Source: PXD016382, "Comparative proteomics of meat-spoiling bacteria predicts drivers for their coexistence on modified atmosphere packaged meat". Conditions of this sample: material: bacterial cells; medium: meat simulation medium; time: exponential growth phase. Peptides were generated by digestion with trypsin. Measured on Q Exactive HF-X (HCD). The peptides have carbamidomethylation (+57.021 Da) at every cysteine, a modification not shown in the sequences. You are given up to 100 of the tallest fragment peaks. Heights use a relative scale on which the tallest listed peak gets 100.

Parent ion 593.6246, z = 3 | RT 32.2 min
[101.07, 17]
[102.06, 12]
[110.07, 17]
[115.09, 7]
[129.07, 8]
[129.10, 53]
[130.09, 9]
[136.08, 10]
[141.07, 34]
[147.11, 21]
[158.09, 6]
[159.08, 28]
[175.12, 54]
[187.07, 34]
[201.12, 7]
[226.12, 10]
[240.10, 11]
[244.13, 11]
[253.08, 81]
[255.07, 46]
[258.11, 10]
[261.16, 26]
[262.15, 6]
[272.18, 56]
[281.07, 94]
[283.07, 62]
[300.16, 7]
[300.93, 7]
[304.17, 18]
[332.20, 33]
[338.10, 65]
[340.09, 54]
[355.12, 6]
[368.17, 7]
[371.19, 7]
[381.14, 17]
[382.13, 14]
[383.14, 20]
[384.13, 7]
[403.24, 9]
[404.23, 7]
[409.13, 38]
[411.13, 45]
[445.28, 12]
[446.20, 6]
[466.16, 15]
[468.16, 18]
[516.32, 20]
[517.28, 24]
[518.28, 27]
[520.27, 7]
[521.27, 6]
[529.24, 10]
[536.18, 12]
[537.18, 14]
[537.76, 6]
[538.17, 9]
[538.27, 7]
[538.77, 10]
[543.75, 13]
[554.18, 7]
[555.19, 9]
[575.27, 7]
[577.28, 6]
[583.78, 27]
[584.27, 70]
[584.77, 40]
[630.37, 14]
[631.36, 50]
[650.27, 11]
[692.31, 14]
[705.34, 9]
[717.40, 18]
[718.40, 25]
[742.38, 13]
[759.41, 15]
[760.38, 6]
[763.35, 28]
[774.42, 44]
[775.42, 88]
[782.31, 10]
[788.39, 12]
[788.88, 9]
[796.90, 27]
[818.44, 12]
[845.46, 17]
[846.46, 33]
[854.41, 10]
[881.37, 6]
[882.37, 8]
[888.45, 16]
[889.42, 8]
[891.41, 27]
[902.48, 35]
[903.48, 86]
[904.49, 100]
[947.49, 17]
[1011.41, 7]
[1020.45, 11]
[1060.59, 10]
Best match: ADADRYAQEQDALANK, 99%
Bonds covered: 13 of 15
Observed mass: 1777.852 Da
Order taken from the database: D4-R5, Q10-D11
Peak annotations: 101.07 (immonium Q); 102.06 (immonium E); 129.10 (y1-H2O); 130.09 (y1-NH3); 136.08 (immonium Y); 147.11 (y1); 159.08 (a2); 187.07 (b2); 240.10 (b3-H2O); 244.13 (y2-NH3); 258.11 (b3); 261.16 (y2); 332.20 (y3); 445.28 (y4); 516.32 (y5); 529.24 (b5); 692.31 (b6); 742.38 (y7-NH3); 759.41 (y7); 763.35 (b7); 788.39 (y14-NH3^2+); 796.90 (y14^2+); 854.41 (y15^2+); 888.45 (y8); 891.41 (b8); 1020.45 (b9)